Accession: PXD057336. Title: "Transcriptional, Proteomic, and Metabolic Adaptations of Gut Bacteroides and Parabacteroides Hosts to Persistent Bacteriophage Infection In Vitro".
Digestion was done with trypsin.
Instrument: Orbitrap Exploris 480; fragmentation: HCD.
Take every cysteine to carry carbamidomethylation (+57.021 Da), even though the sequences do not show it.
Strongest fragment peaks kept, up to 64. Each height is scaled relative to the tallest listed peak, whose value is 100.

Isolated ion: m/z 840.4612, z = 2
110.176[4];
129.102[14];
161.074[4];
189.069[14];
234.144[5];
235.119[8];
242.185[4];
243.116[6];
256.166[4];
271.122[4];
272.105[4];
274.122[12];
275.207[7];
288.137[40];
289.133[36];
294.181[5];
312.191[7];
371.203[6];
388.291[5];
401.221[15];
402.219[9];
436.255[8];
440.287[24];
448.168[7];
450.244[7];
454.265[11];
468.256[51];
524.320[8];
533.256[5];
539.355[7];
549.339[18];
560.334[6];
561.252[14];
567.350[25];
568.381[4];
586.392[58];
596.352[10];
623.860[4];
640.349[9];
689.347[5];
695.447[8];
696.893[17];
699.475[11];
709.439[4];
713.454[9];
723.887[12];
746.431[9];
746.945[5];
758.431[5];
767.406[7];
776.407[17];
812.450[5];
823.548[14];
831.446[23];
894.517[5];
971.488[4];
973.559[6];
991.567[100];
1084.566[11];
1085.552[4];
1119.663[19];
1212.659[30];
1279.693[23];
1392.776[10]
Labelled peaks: y2 = 234.14, y3 = 371.20, y4 = 468.26, y5 = 596.35, y6 = 709.44, y8 = 894.52, y9 = 991.57, y10 = 1119.66, y10^2 = 560.33, y11 = 1279.69, y11^2 = 640.35, y12 = 1392.78, y12^2 = 696.89, y13^2 = 746.43, b2 = 189.07, b3 = 288.14, b4 = 401.22, b5 = 561.25, b6 = 689.35, b9 = 971.49, b10 = 1084.57, b11 = 1212.66, b13^2 = 723.89, b14^2 = 767.41, y1-H2O = 129.10, y4-H2O = 450.24, y9-H2O = 973.56, a2 = 161.07, a5 = 533.26, prec-H2O^2 = 831.45, internal-PH = 235.12, internal-IK = 242.19, internal-LC = 274.12, internal-CK = 289.13, internal-LCK = 402.22, internal-PGQIK = 524.32
Suggested sequence: GMVLCKPGQIKPHSK (confident)
Mods: only the fixed ones; Precursor error: +4.0 ppm; Share of listed intensity explained: 66%; Backbone bonds with an ion: 12 of 14